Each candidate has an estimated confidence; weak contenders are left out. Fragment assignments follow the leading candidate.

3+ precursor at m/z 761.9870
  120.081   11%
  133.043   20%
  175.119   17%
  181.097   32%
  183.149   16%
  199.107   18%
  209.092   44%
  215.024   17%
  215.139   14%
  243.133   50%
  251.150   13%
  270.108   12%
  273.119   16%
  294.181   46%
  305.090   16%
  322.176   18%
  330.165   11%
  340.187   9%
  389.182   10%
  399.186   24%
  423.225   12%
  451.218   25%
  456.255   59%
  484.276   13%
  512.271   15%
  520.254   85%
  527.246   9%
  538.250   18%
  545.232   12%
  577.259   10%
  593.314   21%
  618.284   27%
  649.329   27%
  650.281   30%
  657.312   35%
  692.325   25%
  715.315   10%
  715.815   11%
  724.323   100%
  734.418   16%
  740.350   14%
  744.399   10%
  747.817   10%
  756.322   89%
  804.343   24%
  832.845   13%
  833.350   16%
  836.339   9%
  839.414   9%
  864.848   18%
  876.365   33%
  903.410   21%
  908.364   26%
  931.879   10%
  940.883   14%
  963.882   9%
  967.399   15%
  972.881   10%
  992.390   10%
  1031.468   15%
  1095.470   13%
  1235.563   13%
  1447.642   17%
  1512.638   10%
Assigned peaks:
* 175.12 = y1
* 520.25 = y4
* 657.31 = y5
* 804.34 = y6
* 1095.47 = y8
* 650.28 = y10²⁺
* 756.32 = y12²⁺
* 836.34 = y13²⁺
* 864.85 = y14²⁺
* 908.36 = y15²⁺
* 972.88 = y16²⁺
* 340.19 = b3
* 456.26 = y4-CH4SO
* 593.31 = y5-CH4SO
* 740.35 = y6-CH4SO
* 903.41 = y7-CH4SO
* 1031.47 = y8-CH4SO
* 1235.56 = y10-CH4SO
* 618.28 = y10-CH4SO²⁺
* 1447.64 = y12-CH4SO
* 724.32 = y12-CH4SO²⁺
* 832.85 = y14-CH4SO²⁺
* 876.37 = y15-CH4SO²⁺
* 940.88 = y16-CH4SO²⁺
* 963.88 = y16-H2O²⁺
* 209.09 = b2-H2O
* 322.18 = b3-H2O
* 451.22 = b4-H2O
* 538.25 = b5-H2O
* 199.11 = a2
* 270.11 = internal-PDG
* 305.09 = internal-SGC[Carbamidomethyl]
* 330.17 = internal-IES
* 545.23 = internal-PDGFQ
* 120.08 = immonium F
* 133.04 = immonium C(cam)
* 833.35 = y14-CH4SO²⁺+i
ID: EPIESGC[Carbamidomethyl]PDGFQYM[Oxidation]HPTM[Oxidation]R
Confidence: near certain, 99%
Modified residues: carbamidomethylation on C7, oxidation on M14 and oxidation on M18 | Error: -0.1 ppm | Share of listed intensity explained: 67% | Cleavages seen: 11 of 18 | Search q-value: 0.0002 | Residues the ladder does not order: E1-I3, P8-D9, G10-F11, Q12-Y13, P16-M18

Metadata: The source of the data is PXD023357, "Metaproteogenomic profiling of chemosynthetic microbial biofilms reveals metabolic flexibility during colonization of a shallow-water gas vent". Sample conditions: organism: microbial mat metagenome (Epsilon- and Gammaproteobacteria); material: filamentous microbial biofilm; setting: shallow-water marine gas vent, about 3 m depth; extract: total protein, Laemmli buffer and urea, in-gel trypsin digest; method: label-free nanoLC-MS/MS, C18, Q Exactive HF, data-dependent acquisition. Digestion: trypsin.